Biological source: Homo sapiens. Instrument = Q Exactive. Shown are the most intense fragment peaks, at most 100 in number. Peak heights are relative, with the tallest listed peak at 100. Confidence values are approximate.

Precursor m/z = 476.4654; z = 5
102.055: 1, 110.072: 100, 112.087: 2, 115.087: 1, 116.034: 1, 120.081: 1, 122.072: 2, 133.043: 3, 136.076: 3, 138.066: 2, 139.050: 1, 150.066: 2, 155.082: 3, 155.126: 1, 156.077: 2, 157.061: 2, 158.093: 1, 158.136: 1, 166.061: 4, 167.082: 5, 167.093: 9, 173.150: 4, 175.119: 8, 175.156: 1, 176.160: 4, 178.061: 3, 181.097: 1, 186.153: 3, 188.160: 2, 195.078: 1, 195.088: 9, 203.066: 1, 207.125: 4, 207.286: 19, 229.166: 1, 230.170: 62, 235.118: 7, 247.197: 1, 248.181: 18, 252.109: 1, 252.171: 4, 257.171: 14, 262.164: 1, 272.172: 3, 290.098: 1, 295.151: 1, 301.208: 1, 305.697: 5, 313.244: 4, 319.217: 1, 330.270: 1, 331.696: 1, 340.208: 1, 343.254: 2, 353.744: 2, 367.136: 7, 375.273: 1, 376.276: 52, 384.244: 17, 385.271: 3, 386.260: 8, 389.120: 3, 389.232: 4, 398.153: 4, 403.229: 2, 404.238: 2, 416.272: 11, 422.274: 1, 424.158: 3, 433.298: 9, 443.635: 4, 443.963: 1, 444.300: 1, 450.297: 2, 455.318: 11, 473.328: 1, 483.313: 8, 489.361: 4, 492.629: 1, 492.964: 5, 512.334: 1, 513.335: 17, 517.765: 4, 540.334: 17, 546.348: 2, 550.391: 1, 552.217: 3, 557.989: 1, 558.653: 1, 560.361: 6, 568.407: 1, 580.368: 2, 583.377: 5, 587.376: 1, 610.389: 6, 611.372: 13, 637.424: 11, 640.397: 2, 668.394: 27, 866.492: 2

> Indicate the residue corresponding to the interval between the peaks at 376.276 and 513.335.
Spacing 137.059 -> histidine (H), residue mass 137.059.

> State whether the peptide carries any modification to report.
Reportable modification: yes; a TMT 6/10/11-plex tag on the N-terminus, a TMT 6/10/11-plex tag on K12, phosphorylation on S14 and a TMT 6/10/11-plex tag on K17.

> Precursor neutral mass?
With 1.00728 as the proton mass, (m/z − 1.00728) × 5 = 2377.291 Da.

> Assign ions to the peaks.
immonium H at 110.072; tag ion at 230.170; y1 at 376.276; b6 at 668.394; b4 at 540.334; b2 at 384.244; y2 at 513.335; y2++ at 257.171; b5 at 611.372; a3 at 455.318; int(GH) at 195.088; int(GH-CO) at 167.093; b3 at 483.313; int(PH) at 235.118; int(HGGD) at 367.136; y3 at 610.389; y3++ at 305.697; a5 at 583.377; b10++ at 517.765; int(PH-CO) at 207.125; b7++ at 403.229; a6 at 640.397; int(GHG) at 252.109; int(PK[+229.1629]L) at 568.407; y4-H3PO4++ at 340.208; a4 at 512.334

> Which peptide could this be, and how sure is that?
{"[+229.1629]-PGVGAGHGGDPK[+229.1629]LS[+79.9663]PHK[+229.1629]": "99%"}

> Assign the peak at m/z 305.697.
The ion y3++ accounts for m/z 305.697: the last 3 residues (PHK), charge 2+.

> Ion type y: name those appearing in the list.
y1, y2 and y3.

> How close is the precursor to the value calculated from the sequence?
The theoretical m/z is 476.4648, which gives an error of +1.3 ppm.